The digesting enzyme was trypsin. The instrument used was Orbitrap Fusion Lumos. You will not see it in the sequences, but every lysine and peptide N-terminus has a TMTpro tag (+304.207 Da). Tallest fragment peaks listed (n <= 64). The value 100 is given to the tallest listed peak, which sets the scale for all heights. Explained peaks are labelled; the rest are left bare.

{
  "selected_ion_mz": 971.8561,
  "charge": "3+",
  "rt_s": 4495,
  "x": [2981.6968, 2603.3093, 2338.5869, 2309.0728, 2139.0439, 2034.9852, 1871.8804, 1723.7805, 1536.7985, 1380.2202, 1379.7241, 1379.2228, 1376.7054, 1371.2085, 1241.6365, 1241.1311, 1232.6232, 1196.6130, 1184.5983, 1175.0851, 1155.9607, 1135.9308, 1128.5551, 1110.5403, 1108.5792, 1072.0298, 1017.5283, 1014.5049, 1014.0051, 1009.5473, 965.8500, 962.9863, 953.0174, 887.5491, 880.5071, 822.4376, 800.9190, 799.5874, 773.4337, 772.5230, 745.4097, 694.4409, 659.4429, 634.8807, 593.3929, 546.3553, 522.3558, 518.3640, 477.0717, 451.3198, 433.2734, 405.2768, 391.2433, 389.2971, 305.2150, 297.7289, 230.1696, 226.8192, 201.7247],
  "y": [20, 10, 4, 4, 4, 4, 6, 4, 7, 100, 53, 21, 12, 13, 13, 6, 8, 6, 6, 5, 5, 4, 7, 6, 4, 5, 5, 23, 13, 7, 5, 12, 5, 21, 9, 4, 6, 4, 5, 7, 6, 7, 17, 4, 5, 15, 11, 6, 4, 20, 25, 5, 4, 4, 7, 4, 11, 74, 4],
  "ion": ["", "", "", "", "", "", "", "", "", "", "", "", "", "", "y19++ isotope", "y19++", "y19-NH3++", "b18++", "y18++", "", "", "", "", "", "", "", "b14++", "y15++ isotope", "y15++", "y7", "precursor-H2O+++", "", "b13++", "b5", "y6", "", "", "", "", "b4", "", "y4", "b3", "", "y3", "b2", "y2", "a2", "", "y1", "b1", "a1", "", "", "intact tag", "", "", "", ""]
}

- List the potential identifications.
  QILLDTYYGRDYVEGETAAK
ID confidence: high

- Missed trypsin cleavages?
  1, C-terminal to R10.

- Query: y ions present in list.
  y1, y2, y3, y4, y6, y7, y15, y18 and y19.

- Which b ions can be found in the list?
  b1, b2, b3, b4, b5, b13, b14 and b18.